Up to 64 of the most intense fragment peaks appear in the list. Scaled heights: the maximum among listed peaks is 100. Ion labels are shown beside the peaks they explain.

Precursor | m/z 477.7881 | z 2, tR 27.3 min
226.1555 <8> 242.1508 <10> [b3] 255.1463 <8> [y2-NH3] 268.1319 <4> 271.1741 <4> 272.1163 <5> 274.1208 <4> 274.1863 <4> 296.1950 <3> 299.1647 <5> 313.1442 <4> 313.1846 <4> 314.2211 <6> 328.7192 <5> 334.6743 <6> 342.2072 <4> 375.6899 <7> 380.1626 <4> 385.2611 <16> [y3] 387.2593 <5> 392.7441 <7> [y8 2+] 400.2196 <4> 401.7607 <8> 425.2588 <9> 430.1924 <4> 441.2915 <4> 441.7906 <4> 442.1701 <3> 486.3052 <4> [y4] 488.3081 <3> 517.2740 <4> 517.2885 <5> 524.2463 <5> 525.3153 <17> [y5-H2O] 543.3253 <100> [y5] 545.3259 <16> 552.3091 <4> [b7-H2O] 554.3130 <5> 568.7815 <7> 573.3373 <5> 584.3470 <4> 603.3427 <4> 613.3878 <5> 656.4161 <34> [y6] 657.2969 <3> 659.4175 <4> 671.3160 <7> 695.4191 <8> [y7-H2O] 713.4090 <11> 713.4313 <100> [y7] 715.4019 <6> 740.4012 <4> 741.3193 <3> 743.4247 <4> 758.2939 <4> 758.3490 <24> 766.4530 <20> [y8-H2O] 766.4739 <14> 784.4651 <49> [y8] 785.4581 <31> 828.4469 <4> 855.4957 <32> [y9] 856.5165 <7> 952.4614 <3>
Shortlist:
- VAAGLGTIPR (confident, 99%)
Mods: none | Elemental formula: C42H75N13O12 | Share of listed intensity explained: 57% | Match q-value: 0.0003 | Protein: N-formylglutamate deformylase (CCNA_00780, A0A0H3C4L3) | Species: Caulobacter vibrioides | Precursor neutral mass: 953.562 Da | Residues whose order the peaks leave open: I8-R10

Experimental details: Origin (species): Caulobacter vibrioides NA1000. Sample conditions: strain: NA1000; medium: PYE. The peptides come from proteins digested with trypsin. The measurements were made on timsTOF Pro.